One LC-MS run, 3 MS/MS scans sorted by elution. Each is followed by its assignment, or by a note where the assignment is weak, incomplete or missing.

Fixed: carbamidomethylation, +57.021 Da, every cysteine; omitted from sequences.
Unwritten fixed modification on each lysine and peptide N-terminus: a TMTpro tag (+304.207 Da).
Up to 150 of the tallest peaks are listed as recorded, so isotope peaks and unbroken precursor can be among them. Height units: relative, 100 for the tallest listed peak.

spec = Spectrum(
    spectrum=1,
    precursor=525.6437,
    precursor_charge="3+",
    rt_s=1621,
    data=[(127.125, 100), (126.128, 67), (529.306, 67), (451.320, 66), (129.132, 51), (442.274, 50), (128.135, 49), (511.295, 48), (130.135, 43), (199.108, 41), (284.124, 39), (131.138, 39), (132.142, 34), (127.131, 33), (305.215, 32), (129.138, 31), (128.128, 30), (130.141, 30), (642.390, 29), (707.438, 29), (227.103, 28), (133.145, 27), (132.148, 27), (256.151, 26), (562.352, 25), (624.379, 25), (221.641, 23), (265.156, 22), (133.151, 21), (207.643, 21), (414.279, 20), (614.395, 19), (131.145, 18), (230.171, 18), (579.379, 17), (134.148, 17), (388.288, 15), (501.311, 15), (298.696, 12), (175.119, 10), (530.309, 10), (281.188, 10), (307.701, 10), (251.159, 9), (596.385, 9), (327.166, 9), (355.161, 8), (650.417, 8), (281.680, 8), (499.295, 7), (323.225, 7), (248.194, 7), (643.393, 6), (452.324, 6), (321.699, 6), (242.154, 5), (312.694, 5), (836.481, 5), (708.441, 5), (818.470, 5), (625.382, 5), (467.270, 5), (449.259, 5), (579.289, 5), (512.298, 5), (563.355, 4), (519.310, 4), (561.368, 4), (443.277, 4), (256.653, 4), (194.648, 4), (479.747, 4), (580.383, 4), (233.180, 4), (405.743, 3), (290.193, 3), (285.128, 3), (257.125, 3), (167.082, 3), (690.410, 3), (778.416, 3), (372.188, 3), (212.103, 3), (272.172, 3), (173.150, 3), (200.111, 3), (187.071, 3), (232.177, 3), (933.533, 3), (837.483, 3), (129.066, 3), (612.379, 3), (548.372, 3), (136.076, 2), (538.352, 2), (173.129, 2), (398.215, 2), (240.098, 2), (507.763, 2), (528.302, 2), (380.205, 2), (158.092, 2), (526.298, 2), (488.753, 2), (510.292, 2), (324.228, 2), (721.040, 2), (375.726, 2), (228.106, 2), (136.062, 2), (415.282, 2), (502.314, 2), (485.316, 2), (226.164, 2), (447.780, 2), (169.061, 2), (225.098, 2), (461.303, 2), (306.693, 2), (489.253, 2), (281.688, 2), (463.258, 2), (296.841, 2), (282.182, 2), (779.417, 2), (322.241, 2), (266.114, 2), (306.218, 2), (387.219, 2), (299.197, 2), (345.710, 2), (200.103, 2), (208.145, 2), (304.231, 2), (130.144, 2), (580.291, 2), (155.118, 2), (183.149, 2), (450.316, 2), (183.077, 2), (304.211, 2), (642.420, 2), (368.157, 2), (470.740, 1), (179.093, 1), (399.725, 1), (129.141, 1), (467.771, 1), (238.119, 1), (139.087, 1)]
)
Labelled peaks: 451.320 (y1), 226.164 (y1++), 579.379 (y2), 290.193 (y2++), 650.417 (y3), 707.438 (y4), 836.481 (y5), 933.533 (y6), 467.270 (y6++), 442.274 (b1), 221.641 (b1++), 529.306 (b2), 265.156 (b2++), 642.390 (b3), 321.699 (b3++), 463.258 (b6++), 561.368 (y2-H2O), 562.352 (y2-NH3), 281.680 (y2-NH3++), 690.410 (y4-NH3), 345.710 (y4-NH3++), 818.470 (y5-H2O), 511.295 (b2-H2O), 256.151 (b2-H2O++), 624.379 (b3-H2O), 312.694 (b3-H2O++), 414.279 (a1), 501.311 (a2), 614.395 (a3), 129.066 (int(GA)), 169.061 (int(EG-H2O)), 187.071 (int(EG)), 199.108 (int(PE-CO)), 200.103 (int(AQ)), 227.103 (int(PE)), 257.125 (int(GAQ)), 266.114 (int(PEG-H2O)), 284.124 (int(PEG)), 355.161 (int(PEGA)), 305.215 (cleaved tag), 126.128 (reporter ion), 127.125 (reporter ion), 127.131 (reporter ion), 128.128 (reporter ion), 128.135 (reporter ion), 129.132 (reporter ion), 129.138 (reporter ion), 129.141 (reporter ion), 130.135 (reporter ion), 130.141 (reporter ion), 130.144 (reporter ion), 131.138 (reporter ion), 131.145 (reporter ion), 132.142 (reporter ion), 132.148 (reporter ion), 133.145 (reporter ion), 133.151 (reporter ion), 134.148 (reporter ion), 200.111 (int(PE-CO) isotope), 228.106 (int(PE) isotope), 256.653 (b2-H2O++ isotope), 282.182 (y2-NH3++ isotope), 285.128 (int(PEG) isotope), 306.218 (cleaved tag isotope), 415.282 (a1 isotope), 443.277 (b1 isotope), 452.324 (y1 isotope), 467.771 (y6++ isotope), 502.314 (a2 isotope), 512.298 (b2-H2O isotope), 530.309 (b2 isotope), 563.355 (y2-NH3 isotope), 580.383 (y2 isotope), 625.382 (b3-H2O isotope), 643.393 (b3 isotope), 708.441 (y4 isotope), 837.483 (y5 isotope)
Possible peptides: {"HSLPEGAQK": "99%"}
Monoisotopic mass: 1573.9073 Da; Matched intensity: 83%; Backbone bonds with an ion: 8 of 8; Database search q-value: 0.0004; Source protein: Hemogen (Hemgn, Q9ERZ0); Residues: 434-442; Taxon: Mus musculus

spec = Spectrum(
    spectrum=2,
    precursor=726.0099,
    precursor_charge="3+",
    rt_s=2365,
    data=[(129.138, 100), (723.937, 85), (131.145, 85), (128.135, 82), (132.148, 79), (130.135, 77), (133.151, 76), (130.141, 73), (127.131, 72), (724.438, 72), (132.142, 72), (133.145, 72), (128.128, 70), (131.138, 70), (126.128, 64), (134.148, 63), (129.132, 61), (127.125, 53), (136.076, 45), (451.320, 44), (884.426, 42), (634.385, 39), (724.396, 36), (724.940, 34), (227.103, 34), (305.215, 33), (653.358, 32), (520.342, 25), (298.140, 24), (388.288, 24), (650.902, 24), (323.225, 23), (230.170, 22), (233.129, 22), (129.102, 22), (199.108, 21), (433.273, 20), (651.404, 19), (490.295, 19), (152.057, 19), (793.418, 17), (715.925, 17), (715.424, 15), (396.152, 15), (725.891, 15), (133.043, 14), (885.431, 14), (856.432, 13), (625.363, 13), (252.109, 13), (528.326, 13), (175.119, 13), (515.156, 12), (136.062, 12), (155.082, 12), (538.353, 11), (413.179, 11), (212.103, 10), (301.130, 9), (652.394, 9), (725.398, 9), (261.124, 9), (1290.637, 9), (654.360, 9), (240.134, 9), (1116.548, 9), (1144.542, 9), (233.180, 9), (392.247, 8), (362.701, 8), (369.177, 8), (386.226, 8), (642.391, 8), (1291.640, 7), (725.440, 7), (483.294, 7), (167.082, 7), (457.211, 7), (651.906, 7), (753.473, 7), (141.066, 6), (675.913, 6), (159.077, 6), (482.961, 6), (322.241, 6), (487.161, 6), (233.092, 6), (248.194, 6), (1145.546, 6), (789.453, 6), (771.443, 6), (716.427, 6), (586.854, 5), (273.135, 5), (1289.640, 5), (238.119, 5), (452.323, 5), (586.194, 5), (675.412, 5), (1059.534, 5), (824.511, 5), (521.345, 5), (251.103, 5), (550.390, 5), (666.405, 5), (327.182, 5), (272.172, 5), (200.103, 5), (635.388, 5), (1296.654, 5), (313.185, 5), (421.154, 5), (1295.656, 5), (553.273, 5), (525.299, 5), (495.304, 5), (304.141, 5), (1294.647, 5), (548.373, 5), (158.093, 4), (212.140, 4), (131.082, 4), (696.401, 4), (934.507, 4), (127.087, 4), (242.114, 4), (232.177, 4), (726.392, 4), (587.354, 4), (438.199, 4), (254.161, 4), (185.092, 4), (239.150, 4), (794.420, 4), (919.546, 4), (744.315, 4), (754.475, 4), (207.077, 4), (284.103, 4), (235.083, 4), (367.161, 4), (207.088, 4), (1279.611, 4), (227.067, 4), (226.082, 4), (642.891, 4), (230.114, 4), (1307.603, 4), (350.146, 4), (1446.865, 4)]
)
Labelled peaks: 451.320 (y1), 433.273 (b1), 490.295 (b2), 653.358 (b3), 724.396 (b4), 884.426 (b5), 1144.542 (b7), 1307.603 (b8), 520.342 (y2-H3PO4), 634.385 (y3-H3PO4), 771.443 (y4-H3PO4), 386.226 (y4-H3PO4++), 934.507 (y5-H3PO4), 625.363 (a3), 696.401 (a4), 856.432 (a5), 1116.548 (a7), 1279.611 (a8), 421.154 (int(CPY)), 133.043 (immonium C(cam)), 136.076 (immonium Y), 305.215 (cleaved tag), 126.128 (reporter ion), 127.125 (reporter ion), 127.131 (reporter ion), 128.128 (reporter ion), 128.135 (reporter ion), 129.132 (reporter ion), 129.138 (reporter ion), 130.135 (reporter ion), 130.141 (reporter ion), 131.138 (reporter ion), 131.145 (reporter ion), 132.142 (reporter ion), 132.148 (reporter ion), 133.145 (reporter ion), 133.151 (reporter ion), 134.148 (reporter ion), 452.323 (y1 isotope), 521.345 (y2-H3PO4 isotope), 635.388 (y3-H3PO4 isotope), 654.360 (b3 isotope), 725.398 (b4 isotope), 885.431 (b5 isotope), 1145.546 (b7 isotope)
Possible peptides: {"QGYACPYYHNS(ph)K": "95%"}
Monoisotopic mass: 2175.0106 Da; Matched intensity: 61%; Backbone bonds with an ion: 8 of 11; Source protein: RING finger protein unkempt homolog (Unk, Q8BL48); Residues: 230-241; Taxon: Mus musculus

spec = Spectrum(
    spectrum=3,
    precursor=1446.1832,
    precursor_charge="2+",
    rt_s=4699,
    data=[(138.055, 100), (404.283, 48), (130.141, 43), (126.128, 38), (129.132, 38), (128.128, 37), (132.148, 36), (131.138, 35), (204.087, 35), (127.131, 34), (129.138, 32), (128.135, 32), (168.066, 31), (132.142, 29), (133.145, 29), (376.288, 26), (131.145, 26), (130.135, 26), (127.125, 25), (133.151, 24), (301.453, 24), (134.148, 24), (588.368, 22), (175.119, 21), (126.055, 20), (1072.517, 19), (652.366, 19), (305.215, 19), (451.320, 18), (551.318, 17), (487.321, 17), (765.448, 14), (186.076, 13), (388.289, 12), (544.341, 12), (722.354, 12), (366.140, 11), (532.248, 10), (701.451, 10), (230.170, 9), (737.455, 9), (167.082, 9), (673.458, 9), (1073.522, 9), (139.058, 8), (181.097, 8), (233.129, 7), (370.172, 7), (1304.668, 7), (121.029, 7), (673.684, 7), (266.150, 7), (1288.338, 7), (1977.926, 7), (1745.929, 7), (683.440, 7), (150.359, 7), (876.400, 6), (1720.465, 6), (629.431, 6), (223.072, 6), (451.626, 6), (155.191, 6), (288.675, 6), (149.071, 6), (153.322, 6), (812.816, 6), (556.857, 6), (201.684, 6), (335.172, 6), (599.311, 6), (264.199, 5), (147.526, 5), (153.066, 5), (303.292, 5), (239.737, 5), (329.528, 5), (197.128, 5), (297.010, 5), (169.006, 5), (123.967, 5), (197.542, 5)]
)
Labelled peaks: 175.119 (y1), 532.248 (y5), 876.400 (y8), 1072.517 (y10), 404.283 (b1), 551.318 (b2), 652.366 (b3), 765.448 (b4), 487.321 (b2-CH4SO), 588.368 (b3-CH4SO), 701.451 (b4-CH4SO), 376.288 (a1), 737.455 (a4), 305.215 (cleaved tag), 126.128 (reporter ion), 127.125 (reporter ion), 127.131 (reporter ion), 128.128 (reporter ion), 128.135 (reporter ion), 129.132 (reporter ion), 129.138 (reporter ion), 130.135 (reporter ion), 130.141 (reporter ion), 131.138 (reporter ion), 131.145 (reporter ion), 132.142 (reporter ion), 132.148 (reporter ion), 133.145 (reporter ion), 133.151 (reporter ion), 134.148 (reporter ion), 1073.522 (y10 isotope)
Possible peptides: {"VM(ox)TIPYQPM(ox)PASS(ph)PVICAGGQDR": "60%", "VM(ox)TIPY(ph)QPM(ox)PASSPVICAGGQDR": "20%", "VM(ox)TIPYQPM(ox)PAS(ph)SPVICAGGQDR": "10%"}
Source protein: Poly(rC)-binding protein 1 (Pcbp1, P60335); Residues: 178-200; Taxon: Mus musculus

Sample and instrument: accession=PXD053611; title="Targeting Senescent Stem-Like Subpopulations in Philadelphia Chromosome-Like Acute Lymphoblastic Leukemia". The sample was obtained from Mus musculus. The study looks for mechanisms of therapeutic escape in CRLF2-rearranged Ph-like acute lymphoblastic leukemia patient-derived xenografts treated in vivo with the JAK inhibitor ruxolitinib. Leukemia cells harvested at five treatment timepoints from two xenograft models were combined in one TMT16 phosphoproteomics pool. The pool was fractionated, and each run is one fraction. Conditions of this sample: run type: fraction series; material: leukemia cells from xenograft; health: CRLF2-rearranged Ph-like B-cell acute lymphoblastic leukemia; treatment: ruxolitinib in vivo; extract: TiO2 phosphopeptide enrichment; mixed channels: ruxolitinib 0, 3, 7, 28, 56 days in two xenograft models; fraction: 12. Proteolytic enzyme: trypsin. MS instrument: Q Exactive HF | fragmentation: HCD.